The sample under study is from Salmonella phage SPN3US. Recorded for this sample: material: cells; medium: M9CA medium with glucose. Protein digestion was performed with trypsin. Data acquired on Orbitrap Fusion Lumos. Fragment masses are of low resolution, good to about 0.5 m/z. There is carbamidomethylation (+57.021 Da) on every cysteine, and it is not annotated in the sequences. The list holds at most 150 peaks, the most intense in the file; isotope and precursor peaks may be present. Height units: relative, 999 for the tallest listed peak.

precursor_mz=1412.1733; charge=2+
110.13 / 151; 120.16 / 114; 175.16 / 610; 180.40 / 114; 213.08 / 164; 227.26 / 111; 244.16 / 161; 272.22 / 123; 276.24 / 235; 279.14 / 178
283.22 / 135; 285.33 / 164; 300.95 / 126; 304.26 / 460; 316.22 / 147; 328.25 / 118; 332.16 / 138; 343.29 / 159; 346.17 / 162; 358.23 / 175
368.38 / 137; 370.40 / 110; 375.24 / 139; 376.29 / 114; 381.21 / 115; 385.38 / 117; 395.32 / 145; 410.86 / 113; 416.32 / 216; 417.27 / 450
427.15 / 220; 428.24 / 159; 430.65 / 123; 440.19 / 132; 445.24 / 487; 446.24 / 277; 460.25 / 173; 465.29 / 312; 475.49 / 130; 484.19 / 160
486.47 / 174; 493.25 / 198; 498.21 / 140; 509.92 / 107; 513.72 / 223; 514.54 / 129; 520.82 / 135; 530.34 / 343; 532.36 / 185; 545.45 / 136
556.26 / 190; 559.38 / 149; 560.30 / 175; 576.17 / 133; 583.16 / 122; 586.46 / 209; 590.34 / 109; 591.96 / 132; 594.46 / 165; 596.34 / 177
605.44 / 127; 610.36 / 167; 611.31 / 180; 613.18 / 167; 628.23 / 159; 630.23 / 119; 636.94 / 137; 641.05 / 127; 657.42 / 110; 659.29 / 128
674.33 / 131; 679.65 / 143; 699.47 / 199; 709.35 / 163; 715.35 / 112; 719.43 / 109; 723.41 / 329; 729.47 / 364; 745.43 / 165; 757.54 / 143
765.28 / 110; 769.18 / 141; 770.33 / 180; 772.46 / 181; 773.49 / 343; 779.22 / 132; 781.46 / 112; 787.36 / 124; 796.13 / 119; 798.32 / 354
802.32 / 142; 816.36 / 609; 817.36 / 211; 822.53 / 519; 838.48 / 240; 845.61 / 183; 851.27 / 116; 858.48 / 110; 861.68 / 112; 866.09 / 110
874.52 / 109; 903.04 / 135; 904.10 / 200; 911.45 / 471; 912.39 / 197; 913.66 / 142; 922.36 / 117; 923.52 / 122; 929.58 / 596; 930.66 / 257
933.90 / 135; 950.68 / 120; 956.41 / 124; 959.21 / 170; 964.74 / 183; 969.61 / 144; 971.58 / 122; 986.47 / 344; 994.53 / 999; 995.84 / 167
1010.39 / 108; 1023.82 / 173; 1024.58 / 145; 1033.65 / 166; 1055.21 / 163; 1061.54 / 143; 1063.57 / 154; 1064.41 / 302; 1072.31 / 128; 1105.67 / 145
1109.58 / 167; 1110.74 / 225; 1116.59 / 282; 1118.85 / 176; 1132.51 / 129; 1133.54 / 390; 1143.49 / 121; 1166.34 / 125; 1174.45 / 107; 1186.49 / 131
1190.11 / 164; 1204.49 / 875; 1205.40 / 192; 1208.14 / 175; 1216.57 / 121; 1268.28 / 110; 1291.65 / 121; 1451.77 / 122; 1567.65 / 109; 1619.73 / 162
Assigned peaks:
175.16,y1
276.24,y2
375.24,y3
560.30,y5
659.29,y6
822.53,y7
994.53,y9
1109.58,y10
1619.73,y15
1268.28,y24++
346.17,b3
493.25,b4
729.47,b6
816.36,b7
929.58,b8
986.47,b9
1133.54,b10
1204.49,b11
358.23,y3-NH3
328.25,b3-H2O
798.32,b7-H2O
911.45,b8-H2O
465.29,a4
1116.59,y21++ or b10-NH3
110.13,imm H
120.16,imm F
817.36,b7 13C
912.39,b8-H2O 13C
930.66,b8 13C
1205.40,b11 13C
Top candidate: (+26.02)-FDGFVHSIGFAPGDQLDGDYVNAVTR
How sure: moderate, 80%
Alternatives: none in contention
Measured neutral mass: 2822.332 Da